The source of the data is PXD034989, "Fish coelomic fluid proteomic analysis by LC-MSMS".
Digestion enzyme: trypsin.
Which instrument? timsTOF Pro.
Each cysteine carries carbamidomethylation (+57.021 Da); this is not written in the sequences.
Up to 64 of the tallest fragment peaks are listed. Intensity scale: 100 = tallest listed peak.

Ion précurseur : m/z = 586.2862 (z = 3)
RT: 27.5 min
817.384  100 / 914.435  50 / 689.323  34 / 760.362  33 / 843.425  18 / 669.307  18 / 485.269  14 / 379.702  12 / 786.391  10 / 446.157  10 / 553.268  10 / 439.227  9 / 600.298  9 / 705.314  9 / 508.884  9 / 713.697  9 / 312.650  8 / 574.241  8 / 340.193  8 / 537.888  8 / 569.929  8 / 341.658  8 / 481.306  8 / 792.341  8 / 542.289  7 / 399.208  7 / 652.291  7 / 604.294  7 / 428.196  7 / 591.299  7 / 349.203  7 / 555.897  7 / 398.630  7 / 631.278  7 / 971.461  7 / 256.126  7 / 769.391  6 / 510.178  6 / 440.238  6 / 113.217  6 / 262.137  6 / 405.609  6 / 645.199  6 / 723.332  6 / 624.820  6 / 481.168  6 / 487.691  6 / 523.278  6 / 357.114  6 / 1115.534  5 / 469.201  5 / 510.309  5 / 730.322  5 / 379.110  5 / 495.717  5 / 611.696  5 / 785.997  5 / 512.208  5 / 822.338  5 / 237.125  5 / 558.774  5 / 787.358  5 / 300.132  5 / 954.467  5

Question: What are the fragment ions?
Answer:
439.227	y3 +TYR
689.323	y5 +SY
760.362	y6 +A
817.384	y7 +G
914.435	y8 +P
971.461	y9 +G
485.269	b4
600.298	b5 +D
786.391	b7 +SV
843.425	b8 +G
669.307	b6-H2O

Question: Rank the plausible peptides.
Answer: {"LKQDDSVGPGASYTYR": "very high"}